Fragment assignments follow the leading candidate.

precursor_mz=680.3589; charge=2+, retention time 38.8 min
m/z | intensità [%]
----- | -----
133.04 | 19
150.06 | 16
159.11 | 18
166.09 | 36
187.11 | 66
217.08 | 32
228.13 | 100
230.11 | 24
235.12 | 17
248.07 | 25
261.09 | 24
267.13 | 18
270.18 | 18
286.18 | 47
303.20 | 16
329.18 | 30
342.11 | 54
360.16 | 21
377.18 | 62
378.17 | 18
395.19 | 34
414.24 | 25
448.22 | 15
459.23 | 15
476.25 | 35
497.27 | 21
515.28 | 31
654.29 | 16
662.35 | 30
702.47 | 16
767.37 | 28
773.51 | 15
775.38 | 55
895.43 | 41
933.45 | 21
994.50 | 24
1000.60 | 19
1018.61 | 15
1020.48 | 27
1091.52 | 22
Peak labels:
mz,ion
342.11,y2
235.12,b2
702.47,b6
773.51,b7
1018.61,b10
1000.60,b10-H2O
133.04,immonium C(cam)
Interpretation: HPKLIIAGTSC[+57.0215]Y
Probability: 0.90
Modified residues: carbamidomethylation on C11
Elemental formula: C61H98N16O17S
Theoretical neutral mass: 1358.7017 Da
Mass error: +1.2 ppm
Bonds covered: 4 of 11
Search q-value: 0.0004
Taxon: Homo sapiens
Measured neutral mass: 1358.703 Da
Order taken from the database: H1-P2, K3-I6, G8-S10, C11-Y12

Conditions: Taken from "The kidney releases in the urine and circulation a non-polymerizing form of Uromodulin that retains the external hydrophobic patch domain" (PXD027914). Source organism: Homo sapiens. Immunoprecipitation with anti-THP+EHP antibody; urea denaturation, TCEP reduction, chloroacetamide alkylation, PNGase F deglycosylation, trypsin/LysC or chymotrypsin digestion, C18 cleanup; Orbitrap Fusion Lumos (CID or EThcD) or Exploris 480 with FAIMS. Recorded for this sample: method: Orbitrap Fusion Lumos, chymotrypsin digest, EThcD. Protease used: chymotrypsin. The fragmentation method was HCD.